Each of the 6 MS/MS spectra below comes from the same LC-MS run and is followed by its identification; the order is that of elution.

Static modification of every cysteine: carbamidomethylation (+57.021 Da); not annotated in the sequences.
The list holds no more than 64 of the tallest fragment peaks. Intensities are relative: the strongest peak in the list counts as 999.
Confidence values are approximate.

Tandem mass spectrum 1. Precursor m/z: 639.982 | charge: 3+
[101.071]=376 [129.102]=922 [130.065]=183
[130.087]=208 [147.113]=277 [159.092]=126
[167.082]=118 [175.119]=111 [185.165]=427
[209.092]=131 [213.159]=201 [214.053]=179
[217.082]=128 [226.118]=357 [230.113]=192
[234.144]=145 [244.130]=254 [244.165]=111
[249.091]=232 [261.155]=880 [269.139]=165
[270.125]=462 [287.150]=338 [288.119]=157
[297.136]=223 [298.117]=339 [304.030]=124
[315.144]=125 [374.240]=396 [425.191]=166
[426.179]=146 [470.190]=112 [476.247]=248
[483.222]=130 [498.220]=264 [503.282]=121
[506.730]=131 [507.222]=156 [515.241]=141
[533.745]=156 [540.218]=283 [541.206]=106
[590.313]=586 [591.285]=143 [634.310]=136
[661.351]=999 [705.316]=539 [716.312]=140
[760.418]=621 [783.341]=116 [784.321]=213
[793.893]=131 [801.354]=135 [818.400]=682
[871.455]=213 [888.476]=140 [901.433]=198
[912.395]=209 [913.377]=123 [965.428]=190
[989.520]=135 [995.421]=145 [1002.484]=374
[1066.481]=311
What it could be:
* QWQDKDQTQVASEINK (confidence 99%)
Molecular formula: C81H128N24O30; Bonds covered: 11 of 15
Ion assignments:
- 147.113: y1
- 261.155: y2
- 374.240: y3
- 503.282: y4
- 590.313: y5
- 661.351: y6
- 760.418: y7
- 888.476: y8
- 989.520: y9
- 315.144: b2
- 801.354: b6
- 129.102: y1-H2O
- 130.087: y1-NH3
- 244.130: y2-NH3
- 871.455: y8-NH3
- 793.893: y14-NH3++
- 297.136: b2-H2O
- 298.117: b2-NH3
- 425.191: b3-H2O
- 426.179: b3-NH3
- 540.218: b4-H2O
- 541.206: b4-NH3
- 783.341: b6-H2O
- 784.321: b6-NH3
- 506.730: b8-H2O++
- 507.222: b8-NH3++
- 101.071: a1
- 287.150: a2
- 634.310: prec-NH3+++
- 217.082: int(SE)
- 230.113: int(QT)
- 288.119: int(ASE)
- 159.092: immonium W
Likely interfering peptide: VLTM(ox)LNDTAER/2 at m/z 639.82, with y1 175.119, b2 213.159, y4 476.247, y6 705.316, y7 818.400, y8 965.428, y9 1066.481

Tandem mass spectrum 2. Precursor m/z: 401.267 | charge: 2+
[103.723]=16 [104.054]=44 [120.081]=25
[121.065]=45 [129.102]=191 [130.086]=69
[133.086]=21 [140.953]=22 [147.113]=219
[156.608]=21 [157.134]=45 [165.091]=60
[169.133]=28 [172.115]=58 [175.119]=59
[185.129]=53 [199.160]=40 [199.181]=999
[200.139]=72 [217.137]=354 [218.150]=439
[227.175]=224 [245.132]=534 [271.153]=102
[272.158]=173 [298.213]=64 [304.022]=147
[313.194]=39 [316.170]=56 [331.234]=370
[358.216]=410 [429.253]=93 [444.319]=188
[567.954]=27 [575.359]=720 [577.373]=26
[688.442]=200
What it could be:
* LIMLLAK (confidence 99%)
Molecular formula: C38H72N8O8S; Bonds covered: 6 of 6; Species: Helicobacter cinaedi
Ion assignments:
- 147.113: y1
- 218.150: y2
- 331.234: y3
- 444.319: y4
- 575.359: y5
- 688.442: y6
- 227.175: b2
- 358.216: b3
- 129.102: y1-H2O
- 130.086: y1-NH3
- 200.139: y2-H2O
- 199.181: a2
- 157.134: int(LA-CO)
- 185.129: int(LA)
- 217.137: int(IM-CO)
- 245.132: int(IM)
- 298.213: int(LLA)
- 429.253: int(MLLA)
- 104.054: immonium M

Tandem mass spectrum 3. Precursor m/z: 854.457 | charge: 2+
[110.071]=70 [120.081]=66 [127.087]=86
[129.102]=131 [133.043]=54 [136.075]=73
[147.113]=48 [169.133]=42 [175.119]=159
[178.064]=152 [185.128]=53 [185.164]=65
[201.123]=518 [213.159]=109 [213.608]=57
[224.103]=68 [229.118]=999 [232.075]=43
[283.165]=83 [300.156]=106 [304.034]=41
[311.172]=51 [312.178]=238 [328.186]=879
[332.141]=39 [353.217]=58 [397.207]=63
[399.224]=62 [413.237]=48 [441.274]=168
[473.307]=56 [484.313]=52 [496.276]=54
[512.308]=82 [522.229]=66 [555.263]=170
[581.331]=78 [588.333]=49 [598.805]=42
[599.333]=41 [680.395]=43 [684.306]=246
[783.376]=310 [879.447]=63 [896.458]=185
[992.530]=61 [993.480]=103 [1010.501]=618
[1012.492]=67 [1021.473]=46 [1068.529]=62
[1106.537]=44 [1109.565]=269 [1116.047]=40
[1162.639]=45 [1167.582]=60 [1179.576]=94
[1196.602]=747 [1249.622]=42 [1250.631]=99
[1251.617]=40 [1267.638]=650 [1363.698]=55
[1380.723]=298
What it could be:
* DLVLASVNLVENEHR (confidence 99%)
Molecular formula: C73H122N22O25; Bonds covered: 12 of 14; Species: Helicobacter cinaedi
Ion assignments:
- 175.119: y1
- 312.178: y2
- 555.263: y4
- 684.306: y5
- 783.376: y6
- 896.458: y7
- 1010.501: y8
- 1109.565: y9
- 1196.602: y10
- 598.805: y10++
- 1267.638: y11
- 1380.723: y12
- 229.118: b2
- 328.186: b3
- 441.274: b4
- 512.308: b5
- 599.333: b6
- 993.480: y8-NH3
- 1179.576: y10-NH3
- 1249.622: y11-H2O
- 1363.698: y12-NH3
- 581.331: b6-H2O
- 680.395: b7-H2O
- 201.123: a2
- 484.313: a5
- 185.128: int(LA)
- 185.164: int(LV-CO)
- 213.159: int(LV)
- 110.071: immonium H

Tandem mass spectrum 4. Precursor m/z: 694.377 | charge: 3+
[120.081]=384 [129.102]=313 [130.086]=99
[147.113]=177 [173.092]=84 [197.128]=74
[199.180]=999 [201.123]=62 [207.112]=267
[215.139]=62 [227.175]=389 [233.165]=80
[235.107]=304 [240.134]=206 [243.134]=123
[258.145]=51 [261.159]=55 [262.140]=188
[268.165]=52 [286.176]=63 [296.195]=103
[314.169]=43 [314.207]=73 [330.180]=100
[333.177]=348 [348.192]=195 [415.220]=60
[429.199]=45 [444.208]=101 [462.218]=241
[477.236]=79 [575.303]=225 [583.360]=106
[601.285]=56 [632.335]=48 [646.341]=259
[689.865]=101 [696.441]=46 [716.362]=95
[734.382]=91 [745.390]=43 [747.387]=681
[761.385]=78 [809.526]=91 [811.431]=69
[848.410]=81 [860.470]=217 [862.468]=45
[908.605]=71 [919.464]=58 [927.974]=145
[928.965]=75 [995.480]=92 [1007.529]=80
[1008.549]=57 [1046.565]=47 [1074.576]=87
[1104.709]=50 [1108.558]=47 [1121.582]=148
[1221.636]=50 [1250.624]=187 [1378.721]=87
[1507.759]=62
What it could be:
* ILSFLEKENFITALEADK (confidence 99%)
Molecular formula: C96H153N21O30; Bonds covered: 15 of 17; Species: Helicobacter cinaedi
Ion assignments:
- 147.113: y1
- 262.140: y2
- 333.177: y3
- 462.218: y4
- 575.303: y5
- 646.341: y6
- 747.387: y7
- 860.470: y8
- 1121.582: y10
- 1250.624: y11
- 1378.721: y12
- 689.865: y12++
- 1507.759: y13
- 927.974: y16++
- 227.175: b2
- 314.207: b3
- 1074.576: b9
- 129.102: y1-H2O
- 130.086: y1-NH3
- 444.208: y4-H2O
- 919.464: y16-NH3++
- 296.195: b3-H2O
- 199.180: a2
- 173.092: int(TA)
- 197.128: int(IT-H2O)
- 201.123: int(LS)
- 207.112: int(SF-CO)
- 215.139: int(IT)
- 233.165: int(FL-CO)
- 235.107: int(SF)
- 240.134: int(EK-H2O)
- 243.134: int(LE)
- 258.145: int(EK)
- 261.159: int(FL)
- 268.165: int(ITA-H2O)
- 286.176: int(ITA)
- 314.169: int(ALE)
- 330.180: int(LSF-H2O)
- 348.192: int(LSF)
- 415.220: int(TALE)
- 429.199: int(LEAD)
- 477.236: int(SFLE)
- 120.081: immonium F

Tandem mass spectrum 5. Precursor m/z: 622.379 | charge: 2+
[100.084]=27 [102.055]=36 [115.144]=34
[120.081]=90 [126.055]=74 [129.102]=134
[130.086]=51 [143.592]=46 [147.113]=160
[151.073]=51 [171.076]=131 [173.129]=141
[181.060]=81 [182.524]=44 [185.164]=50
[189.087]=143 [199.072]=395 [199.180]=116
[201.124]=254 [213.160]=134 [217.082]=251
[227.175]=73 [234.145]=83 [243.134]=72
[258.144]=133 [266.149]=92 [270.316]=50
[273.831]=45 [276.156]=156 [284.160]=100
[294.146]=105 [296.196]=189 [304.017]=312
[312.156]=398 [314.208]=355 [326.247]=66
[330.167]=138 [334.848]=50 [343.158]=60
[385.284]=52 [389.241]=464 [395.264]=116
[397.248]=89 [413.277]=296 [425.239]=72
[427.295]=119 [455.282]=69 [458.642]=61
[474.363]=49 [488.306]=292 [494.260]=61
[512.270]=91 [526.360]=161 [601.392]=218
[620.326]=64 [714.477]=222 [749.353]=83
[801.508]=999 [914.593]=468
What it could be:
* ESIISLLVLEK (confidence 99%)
Molecular formula: C57H102N12O18; Bonds covered: 9 of 10; Species: Helicobacter cinaedi
Ion assignments:
- 147.113: y1
- 276.156: y2
- 389.241: y3
- 488.306: y4
- 601.392: y5
- 714.477: y6
- 801.508: y7
- 914.593: y8
- 217.082: b2
- 330.167: b3
- 129.102: y1-H2O
- 130.086: y1-NH3
- 258.144: y2-H2O
- 199.072: b2-H2O
- 312.156: b3-H2O
- 425.239: b4-H2O
- 512.270: b5-H2O
- 102.055: a1
- 189.087: a2
- 173.129: int(SI-CO)
- 185.164: int(LV-CO)
- 199.180: int(II-CO)
- 201.124: int(SI)
- 213.160: int(LV)
- 227.175: int(II)
- 243.134: int(LE)
- 296.196: int(SII-H2O)
- 314.208: int(SII)
- 413.277: int(SLLV)
- 427.295: int(IISL)

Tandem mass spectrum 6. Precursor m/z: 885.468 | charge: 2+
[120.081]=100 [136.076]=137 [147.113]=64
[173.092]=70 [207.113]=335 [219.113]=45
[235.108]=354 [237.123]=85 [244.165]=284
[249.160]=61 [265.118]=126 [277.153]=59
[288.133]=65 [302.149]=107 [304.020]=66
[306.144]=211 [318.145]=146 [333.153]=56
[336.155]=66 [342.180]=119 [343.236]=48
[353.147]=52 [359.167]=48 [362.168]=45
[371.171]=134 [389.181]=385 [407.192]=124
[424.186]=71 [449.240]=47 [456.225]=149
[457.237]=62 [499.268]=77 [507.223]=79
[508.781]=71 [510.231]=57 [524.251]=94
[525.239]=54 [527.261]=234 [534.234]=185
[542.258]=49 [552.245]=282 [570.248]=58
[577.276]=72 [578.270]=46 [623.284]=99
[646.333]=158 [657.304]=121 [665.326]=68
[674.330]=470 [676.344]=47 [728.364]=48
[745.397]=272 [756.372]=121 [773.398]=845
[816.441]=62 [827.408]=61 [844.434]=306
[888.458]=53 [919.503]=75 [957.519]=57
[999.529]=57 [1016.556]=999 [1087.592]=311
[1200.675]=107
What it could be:
* SFATYIAPPFNAFVPK (confidence 99%)
Molecular formula: C88H124N18O21; Bonds covered: 10 of 15; Species: Helicobacter cinaedi
Ion assignments:
- 147.113: y1
- 244.165: y2
- 343.236: y3
- 919.503: y8
- 1016.556: y9
- 508.781: y9++
- 1087.592: y10
- 1200.675: y11
- 235.108: b2
- 306.144: b3
- 407.192: b4
- 999.529: y9-NH3
- 288.133: b3-H2O
- 389.181: b4-H2O
- 552.245: b5-H2O
- 665.326: b6-H2O
- 207.113: a2
- 173.092: int(AT)
- 219.113: int(FA)
- 237.123: int(TY-CO)
- 249.160: int(YI-CO)
- 265.118: int(TY)
- 277.153: int(YI)
- 318.145: int(ATY-H2O)
- 333.153: int(FNA)
- 336.155: int(ATY)
- 342.180: int(PPF)
- 449.240: int(ATYI)
- 456.225: int(PPFN)
- 527.261: int(PPFNA)
- 577.276: int(PFNAF)
- 674.330: int(PPFNAF)
- 676.344: int(PFNAFV)
- 120.081: immonium F
- 136.076: immonium Y

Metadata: The sample originates from Helicobacter cinaedi CCUG 18818 = ATCC BAA-847. The sample: strain: ATCC BAA-847. enzyme=trypsin. Which instrument? Q Exactive HF.